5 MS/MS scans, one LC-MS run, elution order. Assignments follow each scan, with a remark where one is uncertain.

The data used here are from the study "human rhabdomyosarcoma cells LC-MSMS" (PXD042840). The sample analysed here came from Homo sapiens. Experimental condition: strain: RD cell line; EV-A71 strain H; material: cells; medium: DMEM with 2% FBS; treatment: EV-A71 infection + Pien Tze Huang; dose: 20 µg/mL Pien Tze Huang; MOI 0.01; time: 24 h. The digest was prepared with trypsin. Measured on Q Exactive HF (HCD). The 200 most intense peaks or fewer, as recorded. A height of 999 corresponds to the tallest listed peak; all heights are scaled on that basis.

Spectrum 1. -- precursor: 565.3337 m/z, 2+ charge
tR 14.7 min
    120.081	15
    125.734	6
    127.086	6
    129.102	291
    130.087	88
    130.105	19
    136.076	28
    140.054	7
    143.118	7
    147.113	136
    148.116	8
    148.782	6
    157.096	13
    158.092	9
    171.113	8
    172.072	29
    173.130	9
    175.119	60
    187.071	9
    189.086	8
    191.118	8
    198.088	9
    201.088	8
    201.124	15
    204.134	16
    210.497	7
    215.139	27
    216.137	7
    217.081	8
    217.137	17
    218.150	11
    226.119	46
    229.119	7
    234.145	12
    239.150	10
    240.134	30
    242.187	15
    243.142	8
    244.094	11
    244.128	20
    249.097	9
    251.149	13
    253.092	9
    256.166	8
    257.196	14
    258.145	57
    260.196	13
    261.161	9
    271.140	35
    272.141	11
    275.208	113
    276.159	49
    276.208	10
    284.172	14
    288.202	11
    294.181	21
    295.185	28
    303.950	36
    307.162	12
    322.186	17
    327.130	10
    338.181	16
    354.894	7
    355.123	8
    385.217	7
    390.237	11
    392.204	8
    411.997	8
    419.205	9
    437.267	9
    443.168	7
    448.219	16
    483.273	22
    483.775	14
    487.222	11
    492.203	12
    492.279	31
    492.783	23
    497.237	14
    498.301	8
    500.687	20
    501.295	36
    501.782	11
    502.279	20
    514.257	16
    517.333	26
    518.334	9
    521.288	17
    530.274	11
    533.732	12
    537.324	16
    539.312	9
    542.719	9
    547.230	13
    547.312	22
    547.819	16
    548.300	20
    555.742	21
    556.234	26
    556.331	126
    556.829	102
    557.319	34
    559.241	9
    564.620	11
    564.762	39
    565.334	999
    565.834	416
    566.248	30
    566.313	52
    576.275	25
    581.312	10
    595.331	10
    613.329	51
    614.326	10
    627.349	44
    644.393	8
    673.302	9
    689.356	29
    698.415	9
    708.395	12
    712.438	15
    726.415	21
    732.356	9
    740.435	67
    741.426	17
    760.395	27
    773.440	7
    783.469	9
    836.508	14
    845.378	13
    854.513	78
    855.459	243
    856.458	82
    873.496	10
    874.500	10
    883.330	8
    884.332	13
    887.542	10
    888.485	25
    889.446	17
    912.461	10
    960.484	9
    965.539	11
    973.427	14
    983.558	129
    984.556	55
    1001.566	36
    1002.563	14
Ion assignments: 147.113 y1 +K; 275.208 y2 +K; 390.237 y3 +D; 874.500 y7; 385.217 b3 +VRE; 514.257 b4 +E; 627.349 b5 +L; 740.435 b6 +I; 855.459 b7 +D; 983.558 b8 +K; 492.279 b8 2+; 129.102 y1-H2O; 130.087 y1-NH3; 257.196 y2-H2O; 239.150 b2-NH3; 497.237 b4-NH3; 965.539 b8-H2O; 483.273 b8-H2O 2+; 712.438 a6; 556.331 prec-H2O 2+; 565.334 prec 2+; 130.105 y1-H2O iso1; 148.116 y1 iso1; 276.208 y2 iso1; 483.775 b8-H2O 2+ iso1; 492.783 b8 2+ iso1; 556.829 prec-H2O 2+ iso1; 565.834 prec 2+ iso1; 856.458 b7 iso1; 984.556 b8 iso1
Suggested sequence: VREELIDKK (favoured)

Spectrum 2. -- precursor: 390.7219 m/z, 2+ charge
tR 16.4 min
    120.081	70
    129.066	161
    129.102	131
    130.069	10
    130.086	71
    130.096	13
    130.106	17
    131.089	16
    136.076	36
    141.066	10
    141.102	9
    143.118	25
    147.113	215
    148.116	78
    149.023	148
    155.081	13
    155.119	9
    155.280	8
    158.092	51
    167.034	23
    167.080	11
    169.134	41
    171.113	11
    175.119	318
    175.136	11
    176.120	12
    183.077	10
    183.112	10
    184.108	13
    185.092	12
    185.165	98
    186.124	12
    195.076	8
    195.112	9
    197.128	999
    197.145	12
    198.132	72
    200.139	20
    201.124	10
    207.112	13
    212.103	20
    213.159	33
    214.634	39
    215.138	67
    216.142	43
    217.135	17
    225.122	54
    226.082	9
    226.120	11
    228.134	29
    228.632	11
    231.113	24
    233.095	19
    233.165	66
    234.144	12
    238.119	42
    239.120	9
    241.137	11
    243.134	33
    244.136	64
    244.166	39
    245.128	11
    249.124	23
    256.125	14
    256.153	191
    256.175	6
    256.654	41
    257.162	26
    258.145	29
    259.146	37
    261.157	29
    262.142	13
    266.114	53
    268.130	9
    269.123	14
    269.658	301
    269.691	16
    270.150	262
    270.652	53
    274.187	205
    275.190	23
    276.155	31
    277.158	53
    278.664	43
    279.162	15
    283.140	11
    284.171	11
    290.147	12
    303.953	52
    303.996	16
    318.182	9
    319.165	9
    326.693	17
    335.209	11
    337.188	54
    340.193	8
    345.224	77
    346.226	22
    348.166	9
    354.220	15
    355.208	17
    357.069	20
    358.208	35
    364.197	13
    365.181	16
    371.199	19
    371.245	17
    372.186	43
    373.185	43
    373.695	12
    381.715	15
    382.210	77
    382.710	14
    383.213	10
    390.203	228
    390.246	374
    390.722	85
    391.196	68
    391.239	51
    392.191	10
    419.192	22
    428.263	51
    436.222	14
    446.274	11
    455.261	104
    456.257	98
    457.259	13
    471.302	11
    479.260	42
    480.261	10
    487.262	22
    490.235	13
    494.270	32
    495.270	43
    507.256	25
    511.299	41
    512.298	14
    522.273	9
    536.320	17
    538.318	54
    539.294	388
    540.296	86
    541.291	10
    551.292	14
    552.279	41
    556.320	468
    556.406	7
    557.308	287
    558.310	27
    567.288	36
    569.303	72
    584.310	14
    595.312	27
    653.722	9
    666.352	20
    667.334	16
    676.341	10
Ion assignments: no ion series assigned
Suggested sequence: no reliable match

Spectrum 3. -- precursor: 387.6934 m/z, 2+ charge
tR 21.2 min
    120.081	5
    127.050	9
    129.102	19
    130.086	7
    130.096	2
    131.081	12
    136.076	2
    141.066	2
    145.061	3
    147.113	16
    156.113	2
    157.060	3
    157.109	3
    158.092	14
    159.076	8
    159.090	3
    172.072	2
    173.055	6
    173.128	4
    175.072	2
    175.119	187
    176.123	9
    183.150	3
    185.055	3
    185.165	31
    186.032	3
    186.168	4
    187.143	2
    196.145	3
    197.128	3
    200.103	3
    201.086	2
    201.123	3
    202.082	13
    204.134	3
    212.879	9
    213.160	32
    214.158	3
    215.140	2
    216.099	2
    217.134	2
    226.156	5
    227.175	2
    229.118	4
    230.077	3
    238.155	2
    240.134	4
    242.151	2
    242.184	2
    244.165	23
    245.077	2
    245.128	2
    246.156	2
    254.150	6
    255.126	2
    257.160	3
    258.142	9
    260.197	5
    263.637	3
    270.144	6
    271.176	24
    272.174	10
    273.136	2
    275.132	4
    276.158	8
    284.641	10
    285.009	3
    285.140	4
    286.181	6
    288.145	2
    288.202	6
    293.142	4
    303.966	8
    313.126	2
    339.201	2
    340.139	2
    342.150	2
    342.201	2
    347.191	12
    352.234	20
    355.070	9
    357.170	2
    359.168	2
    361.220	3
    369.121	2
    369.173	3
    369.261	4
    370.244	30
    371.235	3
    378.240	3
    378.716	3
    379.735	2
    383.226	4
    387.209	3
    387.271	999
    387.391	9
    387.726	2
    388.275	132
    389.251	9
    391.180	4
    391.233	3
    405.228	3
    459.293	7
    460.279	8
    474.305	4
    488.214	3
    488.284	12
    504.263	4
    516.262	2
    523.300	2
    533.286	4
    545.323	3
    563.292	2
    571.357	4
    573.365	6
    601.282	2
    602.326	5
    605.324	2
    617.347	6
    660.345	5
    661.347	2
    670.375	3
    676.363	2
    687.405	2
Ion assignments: 147.113 y1 +K; 244.165 y2 +P; 391.233 y3 +F; 488.284 y4 +P; 602.326 y5 +N; 173.055 b2 +GD; 129.102 y1-H2O; 130.086 y1-NH3; 226.156 y2-H2O; 145.061 a2; 120.081 immonium F
Suggested sequence: GDNPFPK (favoured)

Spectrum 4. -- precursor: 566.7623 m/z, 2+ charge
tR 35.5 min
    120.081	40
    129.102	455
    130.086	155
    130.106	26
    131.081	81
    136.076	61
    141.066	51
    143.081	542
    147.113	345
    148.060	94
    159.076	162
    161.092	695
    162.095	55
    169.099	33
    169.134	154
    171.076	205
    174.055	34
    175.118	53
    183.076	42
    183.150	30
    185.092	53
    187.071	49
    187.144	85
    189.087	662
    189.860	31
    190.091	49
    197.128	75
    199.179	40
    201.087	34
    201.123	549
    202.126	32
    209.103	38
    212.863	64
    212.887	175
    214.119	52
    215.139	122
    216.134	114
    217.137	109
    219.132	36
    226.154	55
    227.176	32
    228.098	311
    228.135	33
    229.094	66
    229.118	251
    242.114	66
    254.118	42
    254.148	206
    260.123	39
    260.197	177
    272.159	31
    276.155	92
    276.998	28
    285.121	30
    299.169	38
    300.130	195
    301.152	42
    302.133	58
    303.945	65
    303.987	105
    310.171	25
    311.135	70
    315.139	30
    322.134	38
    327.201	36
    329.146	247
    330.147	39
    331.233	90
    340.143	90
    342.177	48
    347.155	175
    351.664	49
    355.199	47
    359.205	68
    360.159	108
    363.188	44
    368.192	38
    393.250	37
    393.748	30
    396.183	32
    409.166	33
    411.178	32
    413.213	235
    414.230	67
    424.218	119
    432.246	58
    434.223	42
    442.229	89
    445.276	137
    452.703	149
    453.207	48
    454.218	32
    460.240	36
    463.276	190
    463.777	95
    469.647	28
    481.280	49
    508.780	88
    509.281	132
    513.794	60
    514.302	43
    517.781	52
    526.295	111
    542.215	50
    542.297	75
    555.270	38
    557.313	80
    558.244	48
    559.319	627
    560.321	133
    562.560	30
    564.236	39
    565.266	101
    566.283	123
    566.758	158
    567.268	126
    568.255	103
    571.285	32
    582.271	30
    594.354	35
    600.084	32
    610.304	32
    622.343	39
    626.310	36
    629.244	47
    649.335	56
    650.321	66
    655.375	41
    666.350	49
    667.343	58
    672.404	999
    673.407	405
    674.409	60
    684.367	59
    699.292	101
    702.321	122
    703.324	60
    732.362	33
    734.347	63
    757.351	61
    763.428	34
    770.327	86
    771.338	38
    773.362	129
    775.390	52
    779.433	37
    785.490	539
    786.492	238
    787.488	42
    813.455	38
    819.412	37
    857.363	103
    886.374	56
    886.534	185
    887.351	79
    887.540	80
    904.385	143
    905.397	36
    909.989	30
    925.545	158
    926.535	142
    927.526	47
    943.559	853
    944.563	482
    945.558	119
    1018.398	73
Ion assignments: no ion series assigned
Suggested sequence: unassigned
Some peaks fit a peptide that may have been co-isolated: STGTLLNNAIK, charge 2, m/z 566.32; its peaks: 147.113 y1; 189.087 b2; 260.197 y2; 331.233 y3; 347.155 b4; 445.276 y4; 460.240 b5; 559.319 y5; 672.404 y6; 785.490 y7; 886.534 y8; 943.559 y9

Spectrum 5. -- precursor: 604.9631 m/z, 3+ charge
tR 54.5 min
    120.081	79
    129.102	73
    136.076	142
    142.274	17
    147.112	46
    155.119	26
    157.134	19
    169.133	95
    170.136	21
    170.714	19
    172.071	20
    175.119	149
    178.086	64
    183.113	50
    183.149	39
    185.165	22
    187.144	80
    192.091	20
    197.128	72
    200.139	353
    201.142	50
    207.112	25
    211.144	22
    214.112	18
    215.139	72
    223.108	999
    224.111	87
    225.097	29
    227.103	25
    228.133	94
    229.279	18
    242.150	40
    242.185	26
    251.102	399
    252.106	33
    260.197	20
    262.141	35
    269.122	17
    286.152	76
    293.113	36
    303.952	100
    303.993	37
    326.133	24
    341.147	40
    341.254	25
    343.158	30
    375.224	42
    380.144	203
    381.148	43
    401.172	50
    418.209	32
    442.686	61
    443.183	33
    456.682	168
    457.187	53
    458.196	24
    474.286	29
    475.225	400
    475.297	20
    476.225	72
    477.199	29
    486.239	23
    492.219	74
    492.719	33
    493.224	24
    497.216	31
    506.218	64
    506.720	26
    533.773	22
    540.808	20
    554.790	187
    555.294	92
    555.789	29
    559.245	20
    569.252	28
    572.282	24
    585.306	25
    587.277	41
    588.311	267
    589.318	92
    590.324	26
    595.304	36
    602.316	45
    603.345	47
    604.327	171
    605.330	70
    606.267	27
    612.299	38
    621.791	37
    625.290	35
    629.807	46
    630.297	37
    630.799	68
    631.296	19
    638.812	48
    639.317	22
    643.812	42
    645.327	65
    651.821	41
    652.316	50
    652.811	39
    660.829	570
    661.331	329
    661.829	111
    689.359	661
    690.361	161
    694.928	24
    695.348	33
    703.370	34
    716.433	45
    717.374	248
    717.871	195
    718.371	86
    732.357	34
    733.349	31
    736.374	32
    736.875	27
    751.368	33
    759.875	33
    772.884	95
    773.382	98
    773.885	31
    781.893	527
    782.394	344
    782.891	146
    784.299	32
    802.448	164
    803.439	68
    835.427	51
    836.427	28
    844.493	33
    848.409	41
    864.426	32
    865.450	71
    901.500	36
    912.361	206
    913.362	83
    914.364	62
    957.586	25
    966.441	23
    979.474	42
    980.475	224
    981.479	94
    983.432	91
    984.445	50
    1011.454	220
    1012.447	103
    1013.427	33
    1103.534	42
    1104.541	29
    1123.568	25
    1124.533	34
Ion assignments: no ion series assigned
Suggested sequence: unassigned